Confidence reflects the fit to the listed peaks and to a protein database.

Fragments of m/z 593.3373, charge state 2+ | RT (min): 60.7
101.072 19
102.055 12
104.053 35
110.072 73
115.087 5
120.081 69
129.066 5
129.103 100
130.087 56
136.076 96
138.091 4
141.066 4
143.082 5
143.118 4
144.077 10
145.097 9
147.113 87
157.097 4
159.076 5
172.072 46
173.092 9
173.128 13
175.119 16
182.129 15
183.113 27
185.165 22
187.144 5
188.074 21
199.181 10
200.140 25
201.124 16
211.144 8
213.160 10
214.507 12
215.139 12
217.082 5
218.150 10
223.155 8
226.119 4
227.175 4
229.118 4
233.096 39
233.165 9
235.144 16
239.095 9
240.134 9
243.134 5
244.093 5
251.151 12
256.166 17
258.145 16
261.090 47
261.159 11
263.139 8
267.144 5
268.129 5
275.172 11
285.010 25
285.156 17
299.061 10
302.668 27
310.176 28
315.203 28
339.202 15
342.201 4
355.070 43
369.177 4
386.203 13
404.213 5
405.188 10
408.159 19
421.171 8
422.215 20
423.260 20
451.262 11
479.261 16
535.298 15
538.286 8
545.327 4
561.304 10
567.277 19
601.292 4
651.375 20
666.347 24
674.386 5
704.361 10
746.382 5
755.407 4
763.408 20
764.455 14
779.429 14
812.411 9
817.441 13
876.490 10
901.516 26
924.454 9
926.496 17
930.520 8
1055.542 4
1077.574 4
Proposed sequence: NGIHIIDLYK [almost certain]
Modifications: none; Chemical formula: C55H88N14O15; Theoretical neutral mass: 1184.6554 Da; Precursor mass error: +4.0 ppm; Explained intensity: 42%; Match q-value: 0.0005
Peak identities:
  110.072 imm. H
  129.103 y1-H2O
  130.087 y1-NH3
  136.076 imm. Y
  144.077 a2
  147.113 y1
  172.072 b2
  267.144 b3-H2O
  268.129 b3-NH3
  285.156 b3
  310.176 y2
  342.201 internal IID
  405.188 b4-NH3
  422.215 b4
  423.260 y3
  451.262 y7^2
  479.261 internal HIID
  535.298 b5
  538.286 y4
  651.375 y5
  746.382 b7-NH3
  763.408 b7
  764.455 y6
  876.490 b8
  901.516 y7

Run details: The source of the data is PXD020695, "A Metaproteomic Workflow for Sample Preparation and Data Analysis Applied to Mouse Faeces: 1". Recorded for this sample: organism: mouse gut metagenome; material: faeces. Protease: trypsin. Mass spectrometer: Q Exactive HF. Fragmentation method: HCD.